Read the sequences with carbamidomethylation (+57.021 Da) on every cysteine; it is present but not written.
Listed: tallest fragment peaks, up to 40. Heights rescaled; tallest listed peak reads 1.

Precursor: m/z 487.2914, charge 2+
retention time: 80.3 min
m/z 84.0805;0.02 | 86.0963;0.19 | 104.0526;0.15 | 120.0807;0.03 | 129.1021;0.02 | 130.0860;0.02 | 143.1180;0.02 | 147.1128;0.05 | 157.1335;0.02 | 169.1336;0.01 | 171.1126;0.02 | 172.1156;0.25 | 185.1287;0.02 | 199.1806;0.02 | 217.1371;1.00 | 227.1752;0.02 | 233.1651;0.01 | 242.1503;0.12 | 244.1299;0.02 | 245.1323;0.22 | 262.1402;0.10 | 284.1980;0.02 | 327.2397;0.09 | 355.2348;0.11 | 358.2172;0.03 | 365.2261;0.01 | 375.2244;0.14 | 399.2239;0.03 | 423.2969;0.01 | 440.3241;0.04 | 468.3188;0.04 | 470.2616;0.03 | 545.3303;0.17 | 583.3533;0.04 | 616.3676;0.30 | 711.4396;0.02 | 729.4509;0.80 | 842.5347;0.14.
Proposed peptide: MILAGLLDK
Assignment confidence: 0.99
Modified residues: none
Elemental formula: C44H80N10O12S
Calculated monoisotopic mass: 972.5678 Da
Matched intensity: 87%
Backbone bonds with an ion: 7 of 8
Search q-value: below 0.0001
Protein's organism: Toxoplasma gondii
Matched peaks: 147.11 y1; 262.14 y2; 375.22 y3; 545.33 y5; 616.37 y6; 729.45 y7; 365.23 y7++; 842.53 y8; 245.13 b2; 358.22 b3; 129.10 y1-H2O; 130.09 y1-NH3; 244.13 y2-H2O; 711.44 y7-H2O; 217.14 a2; 143.12 internal GL-CO; 157.13 internal LA-CO; 171.11 internal GL; 185.13 internal LA; 199.18 internal IL-CO; 227.18 internal IL; 242.15 internal LAG; 284.20 internal GLL; 355.23 internal ILAG; 399.22 internal GLLD; 84.08 Imm-K-NH3; 86.10 Imm-L/I; 104.05 Imm-M

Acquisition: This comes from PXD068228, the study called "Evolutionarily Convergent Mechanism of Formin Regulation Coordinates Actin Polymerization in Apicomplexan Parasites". Source species: Toxoplasma gondii ME49. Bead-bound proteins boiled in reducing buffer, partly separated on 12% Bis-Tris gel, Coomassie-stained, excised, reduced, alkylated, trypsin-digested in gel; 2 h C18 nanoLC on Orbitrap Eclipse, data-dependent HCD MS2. Sample conditions: strain: ME49; extract: in-gel tryptic digest. Proteolysis: trypsin. Acquisition was done on Orbitrap Eclipse.